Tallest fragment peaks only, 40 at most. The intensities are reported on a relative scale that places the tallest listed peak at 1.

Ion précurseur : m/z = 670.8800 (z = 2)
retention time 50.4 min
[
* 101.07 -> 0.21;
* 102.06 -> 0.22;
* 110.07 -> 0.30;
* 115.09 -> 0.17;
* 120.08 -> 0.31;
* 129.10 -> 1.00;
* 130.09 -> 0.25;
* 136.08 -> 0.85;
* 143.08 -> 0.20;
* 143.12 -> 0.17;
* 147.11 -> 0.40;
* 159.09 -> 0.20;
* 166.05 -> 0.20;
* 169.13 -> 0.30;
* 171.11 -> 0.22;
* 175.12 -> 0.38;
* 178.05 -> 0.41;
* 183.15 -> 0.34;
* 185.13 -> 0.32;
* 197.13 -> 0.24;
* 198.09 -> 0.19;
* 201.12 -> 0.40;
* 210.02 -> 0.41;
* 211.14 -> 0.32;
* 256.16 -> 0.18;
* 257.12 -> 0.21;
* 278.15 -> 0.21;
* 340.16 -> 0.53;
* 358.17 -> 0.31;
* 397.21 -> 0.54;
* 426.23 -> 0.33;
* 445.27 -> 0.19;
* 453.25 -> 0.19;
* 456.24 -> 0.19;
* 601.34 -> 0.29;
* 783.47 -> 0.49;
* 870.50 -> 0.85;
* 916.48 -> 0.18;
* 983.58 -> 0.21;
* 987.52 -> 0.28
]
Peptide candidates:
  AANTISPVAALQGK (prob. 0.99)
Modified residues: none | Monoisotopic mass: 1339.7460 Da | Error: -0.4 ppm | Bond coverage: 7 of 13 | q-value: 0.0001 | Neutral mass: 1339.745 Da | Order not shown by the fragments: P7-A10, L11-G13
Explained peaks:
- imm Q, 101.07
- a2+, 115.09
- y1-H2O+, 129.10
- y1-NH3+, 130.09
- b2+, 143.08
- y1+, 147.11
- internal-AAL, 256.16
- b3+, 257.12
- b4-H2O+, 340.16
- b4+, 358.17
- y4+, 445.27
- b5-H2O+, 453.25
- y8+, 783.47
- y9+, 870.50
- y10+, 983.58

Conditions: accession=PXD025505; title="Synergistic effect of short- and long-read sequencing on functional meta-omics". The study compares short-read, long-read and hybrid metagenomic assemblies for gene and protein prediction. For one human fecal sample from a healthy volunteer, metatranscriptomic and metaproteomic data were used to check the metagenome-based protein predictions. The single metaproteomic run is searched against the predicted protein databases. Proteins were cut into peptides with trypsin. Data acquired on Q Exactive HF.